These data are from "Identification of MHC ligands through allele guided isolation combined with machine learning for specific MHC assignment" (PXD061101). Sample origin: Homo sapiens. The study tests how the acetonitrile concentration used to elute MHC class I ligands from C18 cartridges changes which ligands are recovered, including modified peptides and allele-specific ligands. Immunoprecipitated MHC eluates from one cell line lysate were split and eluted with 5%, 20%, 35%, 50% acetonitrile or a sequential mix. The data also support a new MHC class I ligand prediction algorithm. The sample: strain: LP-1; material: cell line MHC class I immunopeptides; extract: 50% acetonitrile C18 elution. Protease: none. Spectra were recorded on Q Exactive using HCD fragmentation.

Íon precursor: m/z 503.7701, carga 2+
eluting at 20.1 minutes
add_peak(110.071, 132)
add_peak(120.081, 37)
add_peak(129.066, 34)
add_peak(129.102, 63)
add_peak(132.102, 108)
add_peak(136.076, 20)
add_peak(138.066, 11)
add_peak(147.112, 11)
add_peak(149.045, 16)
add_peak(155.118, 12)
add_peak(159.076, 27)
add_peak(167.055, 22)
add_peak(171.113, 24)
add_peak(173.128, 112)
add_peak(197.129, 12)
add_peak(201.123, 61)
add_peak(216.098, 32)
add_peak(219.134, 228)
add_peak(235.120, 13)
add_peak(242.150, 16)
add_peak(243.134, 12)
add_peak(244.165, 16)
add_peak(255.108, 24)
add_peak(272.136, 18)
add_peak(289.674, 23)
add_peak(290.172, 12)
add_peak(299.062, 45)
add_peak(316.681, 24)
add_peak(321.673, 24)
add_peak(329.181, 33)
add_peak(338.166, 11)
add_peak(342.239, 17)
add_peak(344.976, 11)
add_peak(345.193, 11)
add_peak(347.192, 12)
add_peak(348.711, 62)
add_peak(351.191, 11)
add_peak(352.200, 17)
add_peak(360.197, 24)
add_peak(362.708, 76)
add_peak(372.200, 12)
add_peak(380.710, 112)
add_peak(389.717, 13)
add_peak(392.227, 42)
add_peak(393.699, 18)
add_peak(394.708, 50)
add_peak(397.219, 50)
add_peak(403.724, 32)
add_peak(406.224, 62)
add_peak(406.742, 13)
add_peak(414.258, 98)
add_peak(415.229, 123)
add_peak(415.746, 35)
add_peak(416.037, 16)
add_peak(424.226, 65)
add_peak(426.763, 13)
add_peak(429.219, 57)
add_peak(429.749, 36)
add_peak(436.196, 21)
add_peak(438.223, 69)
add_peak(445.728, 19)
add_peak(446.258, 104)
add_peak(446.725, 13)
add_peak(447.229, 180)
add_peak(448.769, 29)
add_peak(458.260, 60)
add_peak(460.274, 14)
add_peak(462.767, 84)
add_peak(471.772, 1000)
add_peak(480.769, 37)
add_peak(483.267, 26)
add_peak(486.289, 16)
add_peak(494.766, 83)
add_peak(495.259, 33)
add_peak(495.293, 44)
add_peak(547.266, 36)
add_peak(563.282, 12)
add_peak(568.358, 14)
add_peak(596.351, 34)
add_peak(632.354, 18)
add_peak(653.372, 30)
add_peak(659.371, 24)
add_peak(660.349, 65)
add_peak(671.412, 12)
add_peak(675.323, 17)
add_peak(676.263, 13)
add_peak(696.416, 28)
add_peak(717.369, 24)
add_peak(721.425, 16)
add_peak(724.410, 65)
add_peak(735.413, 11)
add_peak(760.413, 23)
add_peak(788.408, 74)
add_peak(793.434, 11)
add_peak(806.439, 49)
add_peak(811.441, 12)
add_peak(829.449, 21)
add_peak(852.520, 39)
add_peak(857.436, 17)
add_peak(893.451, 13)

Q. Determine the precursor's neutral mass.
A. 1005.526 Da. Working: subtract the proton mass 1.00728 from the m/z, then multiply by 2.

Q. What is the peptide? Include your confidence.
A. DRM[+15.9949]KIGASL (firm, 99%)

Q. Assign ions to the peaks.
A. 132.102 y1+, 219.134 y2+, 290.172 y3+, 347.192 y4+, 460.274 y5+, 735.413 y7+, 446.258 y8++, 272.136 b2+, 547.266 b4+, 660.349 b5+, 717.369 b6+, 788.408 b7+, 394.708 b7++, 438.223 b8++, 201.123 y2-H2O+, 329.181 y4-H2O+, 671.412 y7-CH4SO+, 414.258 y8-CH4SO++, 255.108 b2-NH3+, 483.267 b4-CH4SO+, 596.351 b5-CH4SO+, 321.673 b5-H2O++, 653.372 b6-CH4SO+, 724.410 b7-CH4SO+, 811.441 b8-CH4SO+, 857.436 b8-H2O+, 429.219 b8-H2O++, 632.354 a5+, 760.413 a7+, 471.772 parent-CH4SO++, 494.766 parent-H2O++, 495.259 parent-NH3++, 216.098 internal-GAS, 242.150 internal-IGA

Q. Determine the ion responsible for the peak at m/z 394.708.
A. The ion at m/z 394.708 is b7++, corresponding to the first 7 residues (DRMKIGA), charge 2+.

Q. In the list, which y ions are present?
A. y1, y2, y3, y4, y5, y7 and y8.

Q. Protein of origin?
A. ATPase family AAA domain-containing protein 2 (ATAD2, Q6PL18), residues 403 to 411.